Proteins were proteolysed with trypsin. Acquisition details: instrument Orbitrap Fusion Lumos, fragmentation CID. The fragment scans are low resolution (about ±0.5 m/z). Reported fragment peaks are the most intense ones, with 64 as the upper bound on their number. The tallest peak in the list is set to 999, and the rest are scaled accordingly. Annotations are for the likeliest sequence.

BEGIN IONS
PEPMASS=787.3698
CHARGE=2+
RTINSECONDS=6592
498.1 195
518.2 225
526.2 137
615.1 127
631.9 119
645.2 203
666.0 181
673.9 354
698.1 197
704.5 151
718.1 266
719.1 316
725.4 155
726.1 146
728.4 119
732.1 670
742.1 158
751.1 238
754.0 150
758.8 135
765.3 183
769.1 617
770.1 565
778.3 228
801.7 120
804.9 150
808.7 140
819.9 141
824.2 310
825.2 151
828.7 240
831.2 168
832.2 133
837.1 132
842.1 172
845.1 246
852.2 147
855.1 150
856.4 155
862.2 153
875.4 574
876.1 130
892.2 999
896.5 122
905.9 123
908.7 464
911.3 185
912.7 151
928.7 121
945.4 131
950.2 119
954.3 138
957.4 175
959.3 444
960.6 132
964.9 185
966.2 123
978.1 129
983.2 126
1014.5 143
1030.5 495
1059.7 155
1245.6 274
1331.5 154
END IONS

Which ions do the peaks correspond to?
| m/z | ion |
|---|---|
| 498.1 | y(4) |
| 645.2 | y(5) |
| 732.1 | y(6) |
| 845.1 | y(7) |
| 959.3 | y(8) |
| 1030.5 | y(9) |
| 1331.5 | y(11) |
| 615.1 | b(5) |
| 842.1 | b(7) |
| 526.2 | b(4)-18 |
| 824.2 | b(7)-18 |
| 911.3 | b(8)-18 |
| 778.3 | precursor-18^2+ |
| 825.2 | b(7)-18 13C |

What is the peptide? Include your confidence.
EIDWANLSFGYMK, firm